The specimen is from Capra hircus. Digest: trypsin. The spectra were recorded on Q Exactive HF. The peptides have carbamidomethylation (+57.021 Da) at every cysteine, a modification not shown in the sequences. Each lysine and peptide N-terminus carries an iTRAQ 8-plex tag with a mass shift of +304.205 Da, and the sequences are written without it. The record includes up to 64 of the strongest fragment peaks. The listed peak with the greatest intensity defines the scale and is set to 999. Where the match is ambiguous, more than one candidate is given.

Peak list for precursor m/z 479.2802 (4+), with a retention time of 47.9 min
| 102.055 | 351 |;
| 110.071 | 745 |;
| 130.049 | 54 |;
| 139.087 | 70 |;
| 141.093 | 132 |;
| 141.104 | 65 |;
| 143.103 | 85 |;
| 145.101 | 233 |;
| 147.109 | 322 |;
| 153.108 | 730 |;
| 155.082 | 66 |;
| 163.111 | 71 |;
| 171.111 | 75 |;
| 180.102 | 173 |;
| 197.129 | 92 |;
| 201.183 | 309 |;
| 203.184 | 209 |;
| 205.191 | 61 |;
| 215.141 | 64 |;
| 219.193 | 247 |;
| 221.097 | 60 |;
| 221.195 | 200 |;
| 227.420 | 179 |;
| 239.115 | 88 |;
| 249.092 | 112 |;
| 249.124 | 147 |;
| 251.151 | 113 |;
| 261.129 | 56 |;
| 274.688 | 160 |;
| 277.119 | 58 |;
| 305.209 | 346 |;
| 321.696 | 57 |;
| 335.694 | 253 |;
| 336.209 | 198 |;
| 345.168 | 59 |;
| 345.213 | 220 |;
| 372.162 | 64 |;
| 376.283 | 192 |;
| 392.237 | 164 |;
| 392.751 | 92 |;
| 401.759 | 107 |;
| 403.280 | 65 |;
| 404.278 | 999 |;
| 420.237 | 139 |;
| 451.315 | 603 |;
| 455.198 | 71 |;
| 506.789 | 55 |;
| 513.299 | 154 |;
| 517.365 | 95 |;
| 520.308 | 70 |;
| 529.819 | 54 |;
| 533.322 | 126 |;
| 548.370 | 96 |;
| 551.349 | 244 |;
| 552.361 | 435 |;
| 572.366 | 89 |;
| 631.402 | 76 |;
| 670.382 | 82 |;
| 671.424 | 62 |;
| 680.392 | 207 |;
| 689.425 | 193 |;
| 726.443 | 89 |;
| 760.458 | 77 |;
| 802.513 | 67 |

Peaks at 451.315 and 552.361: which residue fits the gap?
For a gap of 101.046, the match is threonine (T), with residue mass 101.048.

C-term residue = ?
Residue: lysine (K).

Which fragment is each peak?
| m/z | ion |
|---|---|
| 451.315 | y1 +K |
| 552.361 | y2 +T |
| 689.425 | y3 +H |
| 345.213 | y3²⁺ |
| 802.513 | y4 +L |
| 401.759 | y4²⁺ |
| 404.278 | b1 +V |
| 551.349 | b2 +F |
| 680.392 | b3 +E |
| 671.424 | y3-H2O |
| 336.209 | y3-H2O²⁺ |
| 392.751 | y4-H2O²⁺ |
| 376.283 | a1 |
| 102.055 | immonium E |
| 110.071 | immonium H |

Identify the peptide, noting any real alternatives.
#1 VFELM(ox)TALHTK (confidence 99%)

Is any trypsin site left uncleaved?
Missed cleavages: none.

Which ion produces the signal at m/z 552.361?
What appears at m/z 552.361 is y2, namely the last 2 residues (TK), charge 1+.

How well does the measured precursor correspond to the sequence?
Theory gives m/z 479.2799; the error is then +0.6 ppm.

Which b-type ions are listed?
b1, b2 and b3.